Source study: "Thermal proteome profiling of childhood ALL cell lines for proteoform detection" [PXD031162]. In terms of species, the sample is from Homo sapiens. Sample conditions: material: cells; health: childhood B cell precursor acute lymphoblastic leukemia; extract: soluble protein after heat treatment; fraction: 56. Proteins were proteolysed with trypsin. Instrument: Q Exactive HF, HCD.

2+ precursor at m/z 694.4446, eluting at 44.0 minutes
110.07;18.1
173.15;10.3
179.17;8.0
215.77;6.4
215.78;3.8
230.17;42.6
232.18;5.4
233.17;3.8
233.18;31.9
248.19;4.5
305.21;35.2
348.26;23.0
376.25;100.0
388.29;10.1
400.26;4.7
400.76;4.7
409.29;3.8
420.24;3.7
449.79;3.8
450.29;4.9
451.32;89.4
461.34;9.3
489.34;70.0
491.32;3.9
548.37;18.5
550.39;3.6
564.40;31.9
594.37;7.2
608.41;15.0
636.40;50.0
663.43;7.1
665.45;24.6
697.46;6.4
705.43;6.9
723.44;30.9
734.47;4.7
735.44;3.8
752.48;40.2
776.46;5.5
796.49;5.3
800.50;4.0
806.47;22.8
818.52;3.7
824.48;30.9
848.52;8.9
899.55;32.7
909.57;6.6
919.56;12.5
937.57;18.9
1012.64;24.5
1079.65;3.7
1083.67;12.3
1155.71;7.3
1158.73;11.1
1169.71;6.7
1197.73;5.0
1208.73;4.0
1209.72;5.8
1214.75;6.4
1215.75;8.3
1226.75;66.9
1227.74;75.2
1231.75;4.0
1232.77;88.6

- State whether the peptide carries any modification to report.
  Yes, this peptide carries a TMTpro tag on the N-terminus and a TMTpro tag on K7.

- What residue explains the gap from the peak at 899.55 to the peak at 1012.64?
  That is a gap of 113.09, so it matches leucine or isoleucine (L/I) (residue mass 113.08).

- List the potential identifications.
  #1 (+304.21)-ALFSTLK(+304.21)	99%

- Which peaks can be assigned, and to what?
  tag ion = 305.21 | a1 = 348.26 | b1 = 376.25 | y1 = 451.32 | a2 = 461.34 | b2 = 489.34 | y2 = 564.40 | a3 = 608.41 | b3 = 636.40 | y3 = 665.45 | b4-18 = 705.43 | b4 = 723.44 | y4-18 = 734.47 | y4 = 752.48 | a5 = 796.49 | b5-18 = 806.47 | b5 = 824.48 | y5 = 899.55 | a6 = 909.57 | b6-18 = 919.56 | b6 = 937.57 | y6 = 1012.64

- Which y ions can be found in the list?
  y1, y2, y3, y4, y5 and y6.

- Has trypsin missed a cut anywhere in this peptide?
  No missed sites.